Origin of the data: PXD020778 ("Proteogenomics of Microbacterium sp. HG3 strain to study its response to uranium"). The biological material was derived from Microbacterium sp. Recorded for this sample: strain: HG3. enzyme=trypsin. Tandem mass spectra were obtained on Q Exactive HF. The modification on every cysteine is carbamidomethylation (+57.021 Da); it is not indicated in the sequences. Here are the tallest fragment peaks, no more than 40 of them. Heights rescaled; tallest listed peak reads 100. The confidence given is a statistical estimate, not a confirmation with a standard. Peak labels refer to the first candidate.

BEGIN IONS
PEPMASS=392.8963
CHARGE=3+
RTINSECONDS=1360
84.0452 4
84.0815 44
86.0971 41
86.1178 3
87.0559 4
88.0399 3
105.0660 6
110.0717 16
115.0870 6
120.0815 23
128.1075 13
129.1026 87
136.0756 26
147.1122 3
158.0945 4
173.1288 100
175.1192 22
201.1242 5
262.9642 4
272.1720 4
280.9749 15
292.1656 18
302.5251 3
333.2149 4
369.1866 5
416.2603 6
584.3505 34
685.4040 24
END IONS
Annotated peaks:
mz,ion
84.0452,imm. Q-17
84.0815,imm. K-17
86.0971,imm. L/I
136.0756,imm. Y
158.0945,y1-17
173.1288,a2
175.1192,y1
201.1242,b2
292.1656,int(YK)
416.2603,y3
584.3505,y5
685.4040,y6
First choice: SIYKTPAQLR
Match confidence: 0.99
Modifications: none
Formula: C53H89N15O15
Bonds covered: 5 of 9
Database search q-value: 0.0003
Measured neutral mass: 1175.667 Da
Residues the ladder does not order: S1-I2, Y3-K4, P6-A7, Q8-L9